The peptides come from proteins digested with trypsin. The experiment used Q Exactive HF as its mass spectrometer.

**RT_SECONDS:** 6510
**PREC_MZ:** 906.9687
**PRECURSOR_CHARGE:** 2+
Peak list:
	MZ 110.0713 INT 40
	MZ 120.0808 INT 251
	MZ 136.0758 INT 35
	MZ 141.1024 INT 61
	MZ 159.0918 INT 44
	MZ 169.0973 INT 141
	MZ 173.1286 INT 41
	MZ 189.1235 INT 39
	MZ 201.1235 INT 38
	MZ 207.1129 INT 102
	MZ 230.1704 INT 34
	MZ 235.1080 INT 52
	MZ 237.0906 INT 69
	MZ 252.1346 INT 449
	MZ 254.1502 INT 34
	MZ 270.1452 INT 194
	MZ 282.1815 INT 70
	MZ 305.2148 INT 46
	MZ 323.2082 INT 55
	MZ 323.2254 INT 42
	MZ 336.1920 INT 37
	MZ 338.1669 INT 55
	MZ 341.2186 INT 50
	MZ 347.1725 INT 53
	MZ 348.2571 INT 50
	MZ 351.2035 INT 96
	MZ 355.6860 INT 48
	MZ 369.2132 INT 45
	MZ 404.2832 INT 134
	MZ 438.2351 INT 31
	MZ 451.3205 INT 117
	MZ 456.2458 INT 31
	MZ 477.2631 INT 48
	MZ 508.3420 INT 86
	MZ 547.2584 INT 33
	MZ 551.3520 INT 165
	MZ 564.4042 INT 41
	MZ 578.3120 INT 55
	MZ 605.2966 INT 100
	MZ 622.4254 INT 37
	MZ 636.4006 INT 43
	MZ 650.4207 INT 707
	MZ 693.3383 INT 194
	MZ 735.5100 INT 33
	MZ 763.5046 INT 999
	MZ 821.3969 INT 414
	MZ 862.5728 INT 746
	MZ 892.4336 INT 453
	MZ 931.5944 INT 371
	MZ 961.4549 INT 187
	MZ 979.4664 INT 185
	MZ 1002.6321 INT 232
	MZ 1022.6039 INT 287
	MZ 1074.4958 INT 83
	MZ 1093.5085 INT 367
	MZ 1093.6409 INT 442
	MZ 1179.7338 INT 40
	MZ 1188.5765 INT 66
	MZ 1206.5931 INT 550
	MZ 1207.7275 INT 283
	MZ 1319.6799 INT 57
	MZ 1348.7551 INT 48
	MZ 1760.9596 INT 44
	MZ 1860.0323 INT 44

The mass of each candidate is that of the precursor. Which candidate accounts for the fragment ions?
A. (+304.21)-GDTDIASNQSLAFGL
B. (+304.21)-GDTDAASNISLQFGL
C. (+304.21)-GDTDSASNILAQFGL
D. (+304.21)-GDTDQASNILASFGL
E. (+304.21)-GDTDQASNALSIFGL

Best fit: D

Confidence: firm
Explained peaks:
120.0808,immonium F
189.1235,y2
305.2148,tag ion
336.1920,y3
341.2186,int(NIL)
477.2631,b2
578.3120,b3
693.3383,b4
821.3969,b5
892.4336,b6
961.4549,b7-18
979.4664,b7
1093.5085,b8
1188.5765,b9-18
1206.5931,b9
1319.6799,b10